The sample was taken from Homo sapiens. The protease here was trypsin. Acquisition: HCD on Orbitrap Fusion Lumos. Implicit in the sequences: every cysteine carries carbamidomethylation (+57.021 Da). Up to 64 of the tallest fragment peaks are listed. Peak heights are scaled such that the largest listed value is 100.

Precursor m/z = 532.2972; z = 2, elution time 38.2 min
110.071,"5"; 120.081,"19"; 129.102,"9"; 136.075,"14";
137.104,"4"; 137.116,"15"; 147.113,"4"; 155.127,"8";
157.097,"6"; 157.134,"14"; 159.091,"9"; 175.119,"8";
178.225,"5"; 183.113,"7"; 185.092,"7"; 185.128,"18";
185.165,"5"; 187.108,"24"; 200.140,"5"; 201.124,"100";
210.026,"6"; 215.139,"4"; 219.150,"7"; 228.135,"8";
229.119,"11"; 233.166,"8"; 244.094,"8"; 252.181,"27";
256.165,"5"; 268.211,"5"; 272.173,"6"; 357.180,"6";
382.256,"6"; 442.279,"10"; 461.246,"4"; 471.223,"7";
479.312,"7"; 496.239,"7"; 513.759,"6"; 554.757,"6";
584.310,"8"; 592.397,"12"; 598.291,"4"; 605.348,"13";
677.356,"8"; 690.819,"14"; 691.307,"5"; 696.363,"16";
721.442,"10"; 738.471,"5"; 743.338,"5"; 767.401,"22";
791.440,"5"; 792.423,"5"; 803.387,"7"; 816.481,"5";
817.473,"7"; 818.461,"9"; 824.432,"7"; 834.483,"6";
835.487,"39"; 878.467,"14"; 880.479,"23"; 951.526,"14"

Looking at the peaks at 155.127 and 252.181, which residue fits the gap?
Between the peaks lies a gap of 97.054, matching proline (P), for which the residue mass is 97.053.

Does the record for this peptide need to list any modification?
Yes. Modification list: a heavy SILAC label on K9.

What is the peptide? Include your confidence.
{"DINELNLPK[+8.0142]": "confident"}

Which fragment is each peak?
137.12: y1-H2O
155.13: y1
201.12: a2
229.12: b2
252.18: y2
357.18: int INE
471.22: int NELN
479.31: y4
592.40: y5
721.44: y6
817.47: y7-H2O
818.46: y7-NH3
835.49: y7

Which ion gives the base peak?
For m/z 201.124, the assignment is a2: the first 2 residues (DI), charge 1+, minus CO.

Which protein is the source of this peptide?
NEDD8-conjugating enzyme Ubc12 (UBE2M, P61081), residues 37 to 45.

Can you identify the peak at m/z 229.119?
That's b2 at m/z 229.119, in other words the first 2 residues (DI), charge 1+.